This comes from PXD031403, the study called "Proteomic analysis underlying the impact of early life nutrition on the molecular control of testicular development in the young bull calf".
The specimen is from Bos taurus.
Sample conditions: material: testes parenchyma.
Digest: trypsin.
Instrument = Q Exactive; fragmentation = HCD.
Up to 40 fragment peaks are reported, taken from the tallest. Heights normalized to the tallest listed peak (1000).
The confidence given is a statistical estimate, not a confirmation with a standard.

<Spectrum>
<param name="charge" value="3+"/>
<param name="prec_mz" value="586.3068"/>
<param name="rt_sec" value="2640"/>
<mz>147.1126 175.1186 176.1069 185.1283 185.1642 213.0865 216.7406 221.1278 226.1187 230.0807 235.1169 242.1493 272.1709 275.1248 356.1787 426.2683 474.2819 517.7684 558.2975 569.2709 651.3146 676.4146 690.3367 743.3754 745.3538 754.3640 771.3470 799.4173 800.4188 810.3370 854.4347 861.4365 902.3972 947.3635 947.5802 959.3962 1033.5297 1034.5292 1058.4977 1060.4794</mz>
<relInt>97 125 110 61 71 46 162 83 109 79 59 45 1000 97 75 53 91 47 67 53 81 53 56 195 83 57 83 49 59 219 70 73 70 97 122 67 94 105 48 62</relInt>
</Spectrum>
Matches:
1) LALQLHPDRNPDDPR	90%
Modifications: none
Precursor error: -1.7 ppm
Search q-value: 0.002
From protein: DnaJ homolog subfamily B member 11 (DNAJB11, Q3ZBA6)
Position in protein: 48-62
Protein's organism: Bos taurus
Stretches of unproven order: L1-A2, L3-Q4, L5-H6, P7-D13
What each peak is:
175.1186: y1
185.1283: b2
272.1709: y2
426.2683: b4
676.4146: b6
743.3754: b13^2+